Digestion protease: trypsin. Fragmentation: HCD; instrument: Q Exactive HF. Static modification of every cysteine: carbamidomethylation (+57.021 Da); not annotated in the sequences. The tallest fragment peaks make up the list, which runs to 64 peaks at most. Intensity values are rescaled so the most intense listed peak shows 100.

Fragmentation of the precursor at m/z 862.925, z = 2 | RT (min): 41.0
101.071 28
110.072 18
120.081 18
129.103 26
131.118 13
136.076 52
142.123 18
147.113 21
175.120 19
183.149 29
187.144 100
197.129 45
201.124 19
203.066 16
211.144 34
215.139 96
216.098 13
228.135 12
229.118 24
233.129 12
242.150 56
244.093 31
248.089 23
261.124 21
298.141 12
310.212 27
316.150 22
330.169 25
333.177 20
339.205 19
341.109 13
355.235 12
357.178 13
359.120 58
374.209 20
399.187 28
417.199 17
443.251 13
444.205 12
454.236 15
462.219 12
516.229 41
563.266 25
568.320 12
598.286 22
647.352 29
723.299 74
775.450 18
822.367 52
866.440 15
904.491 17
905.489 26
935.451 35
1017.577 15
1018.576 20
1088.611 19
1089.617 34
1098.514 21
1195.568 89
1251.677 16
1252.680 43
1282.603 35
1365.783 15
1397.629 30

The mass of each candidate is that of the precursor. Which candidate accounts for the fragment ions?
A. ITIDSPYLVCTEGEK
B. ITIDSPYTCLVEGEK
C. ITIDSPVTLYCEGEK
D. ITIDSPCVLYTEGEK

A; ITIDSPYLVCTEGEK.

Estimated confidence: 0.99
Annotation: y1-H2O at 129.103 | imm. Y at 136.076 | y1 at 147.113 | a2 at 187.144 | b2-H2O at 197.129 | internal ID-CO at 201.124 | internal DS at 203.066 | b2 at 215.139 | internal ID at 229.118 | internal PY-CO at 233.129 | internal PY at 261.124 | b3-H2O at 310.212 | y3-NH3 at 316.150 | internal TID at 330.169 | y3 at 333.177 | internal PYL at 374.209 | internal TIDS at 417.199 | b4 at 443.251 | y4-H2O at 444.205 | y4 at 462.219 | y5 at 563.266 | y10^2+ at 598.286 | y6 at 723.299 | y7 at 822.367 | y8 at 935.451 | y9 at 1098.514 | y10 at 1195.568 | y11 at 1282.603 | y12 at 1397.629